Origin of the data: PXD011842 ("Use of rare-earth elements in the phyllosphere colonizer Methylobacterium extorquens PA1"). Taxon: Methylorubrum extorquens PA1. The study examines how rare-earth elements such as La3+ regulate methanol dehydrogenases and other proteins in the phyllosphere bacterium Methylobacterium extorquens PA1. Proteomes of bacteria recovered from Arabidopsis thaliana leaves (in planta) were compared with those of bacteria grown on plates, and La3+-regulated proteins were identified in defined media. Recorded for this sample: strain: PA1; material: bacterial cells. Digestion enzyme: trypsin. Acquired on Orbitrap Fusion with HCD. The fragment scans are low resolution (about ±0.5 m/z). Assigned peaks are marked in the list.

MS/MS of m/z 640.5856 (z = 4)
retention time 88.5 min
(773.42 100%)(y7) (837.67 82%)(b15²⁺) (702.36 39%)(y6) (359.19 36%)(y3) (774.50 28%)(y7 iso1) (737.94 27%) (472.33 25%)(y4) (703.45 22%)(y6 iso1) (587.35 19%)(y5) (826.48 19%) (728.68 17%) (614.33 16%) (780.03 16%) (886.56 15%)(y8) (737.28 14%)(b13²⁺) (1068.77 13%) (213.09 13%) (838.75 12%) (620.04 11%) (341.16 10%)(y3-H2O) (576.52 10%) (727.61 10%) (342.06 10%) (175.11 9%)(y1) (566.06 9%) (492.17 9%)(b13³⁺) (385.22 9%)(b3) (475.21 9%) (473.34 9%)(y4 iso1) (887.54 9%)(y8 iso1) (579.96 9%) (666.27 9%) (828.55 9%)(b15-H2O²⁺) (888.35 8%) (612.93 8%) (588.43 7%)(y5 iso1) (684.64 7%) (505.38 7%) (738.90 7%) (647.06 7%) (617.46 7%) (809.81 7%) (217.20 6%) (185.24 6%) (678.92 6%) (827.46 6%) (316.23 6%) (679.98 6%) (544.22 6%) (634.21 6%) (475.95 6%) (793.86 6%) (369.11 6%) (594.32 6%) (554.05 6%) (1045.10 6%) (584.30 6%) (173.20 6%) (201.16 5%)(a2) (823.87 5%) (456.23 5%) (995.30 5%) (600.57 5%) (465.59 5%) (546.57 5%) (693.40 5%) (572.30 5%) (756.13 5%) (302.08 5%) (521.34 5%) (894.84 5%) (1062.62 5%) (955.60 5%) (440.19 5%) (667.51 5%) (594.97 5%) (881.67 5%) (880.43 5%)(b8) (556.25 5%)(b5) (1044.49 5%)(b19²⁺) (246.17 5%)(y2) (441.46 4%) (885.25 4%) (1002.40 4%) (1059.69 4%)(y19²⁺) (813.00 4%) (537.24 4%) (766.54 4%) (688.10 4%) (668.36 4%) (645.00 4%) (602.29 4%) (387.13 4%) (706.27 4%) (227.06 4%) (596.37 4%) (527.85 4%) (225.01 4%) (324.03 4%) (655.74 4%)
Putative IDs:
  DIRGNKPVDYPFAAEIADDILAR | 99%
Theoretical neutral mass: 2558.3129 Da
Error: +0.2 ppm
Backbone bonds with an ion: 13 of 22
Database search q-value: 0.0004
Protein's organism: Methylorubrum extorquens
Order taken from the database: D1-R3, K6-V8, D9-A13, A14-E15